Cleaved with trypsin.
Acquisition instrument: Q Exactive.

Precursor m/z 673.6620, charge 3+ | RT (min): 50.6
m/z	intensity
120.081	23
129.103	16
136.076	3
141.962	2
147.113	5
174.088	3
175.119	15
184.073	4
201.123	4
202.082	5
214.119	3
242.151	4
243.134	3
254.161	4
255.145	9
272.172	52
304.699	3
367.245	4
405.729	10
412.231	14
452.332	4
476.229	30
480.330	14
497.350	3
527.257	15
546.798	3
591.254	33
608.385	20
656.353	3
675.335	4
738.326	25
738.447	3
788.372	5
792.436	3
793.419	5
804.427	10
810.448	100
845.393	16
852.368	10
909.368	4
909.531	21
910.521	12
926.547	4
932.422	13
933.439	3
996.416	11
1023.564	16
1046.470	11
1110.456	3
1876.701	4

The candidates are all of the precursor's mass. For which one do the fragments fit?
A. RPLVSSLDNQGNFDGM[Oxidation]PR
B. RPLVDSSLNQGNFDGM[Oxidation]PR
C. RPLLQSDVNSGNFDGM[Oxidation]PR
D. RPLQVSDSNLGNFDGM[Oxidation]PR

Select C (RPLLQSDVNSGNFDGM[Oxidation]PR). Matching b and y ions: 8 for A, 8 for B, 16 for C and 8 for D.

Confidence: 0.99
Annotation:
mz,ion
120.08,imm(F)
174.09,int(NS-CO)
175.12,y1
184.07,int(NS-H2O)
202.08,int(NS)
214.12,int(VN)
242.15,int(LQ)
254.16,b2
255.15,y2-NH3
272.17,y2
304.70,b5^2+
367.25,b3
405.73,b7^2+
412.23,y4-CH4SO
452.33,a4
476.23,y4
480.33,b4
527.26,y5-CH4SO
546.80,b10-H2O^2+
591.25,y5
608.39,b5
738.33,y6
788.37,y7-CH4SO
792.44,b7-H2O
793.42,b7-NH3
810.45,b7
845.39,y8-CH4SO
852.37,y7
932.42,y9-CH4SO
996.42,y9
1023.56,b9
1046.47,y10-CH4SO
1110.46,y10